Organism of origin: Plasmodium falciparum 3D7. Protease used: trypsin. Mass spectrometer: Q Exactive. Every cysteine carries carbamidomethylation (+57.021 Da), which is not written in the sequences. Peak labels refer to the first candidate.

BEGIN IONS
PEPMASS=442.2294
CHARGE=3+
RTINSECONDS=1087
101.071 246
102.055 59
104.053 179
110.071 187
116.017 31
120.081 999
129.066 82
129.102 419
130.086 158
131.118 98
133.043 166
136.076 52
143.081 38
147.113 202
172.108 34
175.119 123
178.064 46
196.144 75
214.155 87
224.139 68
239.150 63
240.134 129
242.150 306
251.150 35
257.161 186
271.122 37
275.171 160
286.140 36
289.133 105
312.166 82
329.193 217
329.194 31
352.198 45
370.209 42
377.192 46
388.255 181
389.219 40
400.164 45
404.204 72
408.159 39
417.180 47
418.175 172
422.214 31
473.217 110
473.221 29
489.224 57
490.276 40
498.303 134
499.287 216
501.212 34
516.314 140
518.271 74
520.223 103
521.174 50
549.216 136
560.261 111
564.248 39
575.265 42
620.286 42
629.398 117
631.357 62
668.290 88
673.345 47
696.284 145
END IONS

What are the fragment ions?
147.11  y1 +K
275.17  y2 +Q
388.26  y3 +I
516.31  y4 +Q
629.40  y5 +L
289.13  b2 +CK
418.18  b3 +E
549.22  b4 +M
696.28  b5 +F
129.10  y1-H2O
130.09  y1-NH3
257.16  y2-H2O
498.30  y4-H2O
499.29  y4-NH3
271.12  b2-H2O
400.16  b3-H2O
133.04  a1
668.29  a5
214.16  int(LQ-CO)
242.15  int(LQ)
370.21  int(QIQ)
389.22  int(FLQ)
408.16  int(EMF)
101.07  immonium Q
102.06  immonium E
104.05  immonium M
120.08  immonium F

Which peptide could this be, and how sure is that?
{"CKEMFLQIQK": "confident"}
Likely interfering peptide: QGVHILIACPGR, 3+, precursor 440.91. Ions: y1 175.12, y3 329.19, b4 422.21, y4 489.22, y5 560.26, y6 673.35